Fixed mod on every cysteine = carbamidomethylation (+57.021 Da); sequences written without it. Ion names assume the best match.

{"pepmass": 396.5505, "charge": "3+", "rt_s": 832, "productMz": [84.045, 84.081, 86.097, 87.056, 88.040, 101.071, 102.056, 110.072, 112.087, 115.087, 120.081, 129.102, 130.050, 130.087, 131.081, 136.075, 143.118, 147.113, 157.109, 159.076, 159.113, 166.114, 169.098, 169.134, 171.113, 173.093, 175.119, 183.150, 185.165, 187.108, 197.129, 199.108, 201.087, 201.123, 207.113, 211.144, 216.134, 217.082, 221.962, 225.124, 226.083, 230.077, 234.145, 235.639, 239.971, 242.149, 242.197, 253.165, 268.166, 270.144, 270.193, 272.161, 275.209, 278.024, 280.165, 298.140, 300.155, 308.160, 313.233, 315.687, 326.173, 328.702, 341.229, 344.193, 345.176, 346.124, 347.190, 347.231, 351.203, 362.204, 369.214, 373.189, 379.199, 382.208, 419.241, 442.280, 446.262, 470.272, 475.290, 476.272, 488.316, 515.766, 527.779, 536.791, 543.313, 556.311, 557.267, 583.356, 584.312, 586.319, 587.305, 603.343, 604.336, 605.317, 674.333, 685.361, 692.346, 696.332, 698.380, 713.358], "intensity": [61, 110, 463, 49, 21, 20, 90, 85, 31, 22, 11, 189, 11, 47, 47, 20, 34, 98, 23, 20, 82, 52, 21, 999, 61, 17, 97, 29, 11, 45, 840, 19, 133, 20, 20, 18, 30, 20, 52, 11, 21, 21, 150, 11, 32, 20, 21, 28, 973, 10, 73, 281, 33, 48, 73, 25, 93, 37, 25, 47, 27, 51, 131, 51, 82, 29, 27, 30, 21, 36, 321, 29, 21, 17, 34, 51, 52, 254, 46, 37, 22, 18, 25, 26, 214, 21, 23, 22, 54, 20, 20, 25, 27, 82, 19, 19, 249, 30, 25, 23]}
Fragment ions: 147.113 y(1) +K, 234.145 y(2) +S, 362.204 y(3) +Q, 475.290 y(4) +L, 604.336 y(5) +E, 270.193 b(2) +RI, 341.229 b(3) +A, 470.272 b(4) +E, 235.639 b(4)^2, 584.312 b(5) +N, 713.358 b(6) +E, 129.102 y(1)-18, 130.087 y(1)-17, 216.134 y(2)-18, 344.193 y(3)-18, 345.176 y(3)-17, 173.093 y(3)-17^2, 586.319 y(5)-18, 587.305 y(5)-17, 253.165 b(2)-17, 696.332 b(6)-17, 242.197 a(2), 313.233 a(3), 442.280 a(4), 685.361 a(6), 84.045 imm. E-18, 84.081 imm. K-17, 86.097 imm. L/I, 87.056 imm. N, 101.071 imm. Q, 102.056 imm. E, 112.087 imm. R-17
Sequences that fit:
#1 RIAENELQSK - 0.99
Molecular formula: C49H86N16O18 | Calculated monoisotopic mass: 1186.6306 Da | Bond coverage: 8 of 9 | Protein match: Band 7 domain-containing protein (FRAAL0512, Q0RTB4) | Protein's organism: Frankia alni | Observed mass: 1186.630 Da | Stretches of unproven order: R1-I2

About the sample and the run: Biological source: Frankia alni ACN14a. The proteins had been digested by trypsin. Acquisition instrument: Q Exactive.